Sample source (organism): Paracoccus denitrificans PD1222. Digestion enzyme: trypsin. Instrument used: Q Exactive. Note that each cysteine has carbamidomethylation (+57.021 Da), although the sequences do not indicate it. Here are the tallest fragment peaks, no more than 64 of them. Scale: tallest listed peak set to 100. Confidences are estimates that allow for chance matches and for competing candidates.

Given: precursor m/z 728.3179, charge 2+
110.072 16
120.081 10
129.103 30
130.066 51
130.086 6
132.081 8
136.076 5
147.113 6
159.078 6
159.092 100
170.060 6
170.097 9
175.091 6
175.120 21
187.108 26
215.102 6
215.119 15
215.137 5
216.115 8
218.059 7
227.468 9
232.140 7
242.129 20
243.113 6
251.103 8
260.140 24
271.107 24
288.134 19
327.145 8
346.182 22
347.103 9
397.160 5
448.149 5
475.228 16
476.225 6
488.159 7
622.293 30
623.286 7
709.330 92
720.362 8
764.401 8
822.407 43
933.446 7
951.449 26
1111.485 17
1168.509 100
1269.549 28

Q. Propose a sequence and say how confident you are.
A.
* WTGCELSFENGR, probability 99%

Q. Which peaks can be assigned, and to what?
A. 120.08 (imm. F), 159.08 (int. TG), 159.09 (imm. W), 175.12 (y1), 218.06 (int. GC), 232.14 (y2), 260.14 (a2), 288.13 (b2), 327.15 (b3-H2O), 346.18 (y3), 347.10 (int. GCE), 448.15 (int. TGCE), 475.23 (y4), 476.23 (y8 2+), 622.29 (y5), 709.33 (y6), 822.41 (y7), 933.45 (y8-H2O), 951.45 (y8), 1111.49 (y9), 1168.51 (y10), 1269.55 (y11)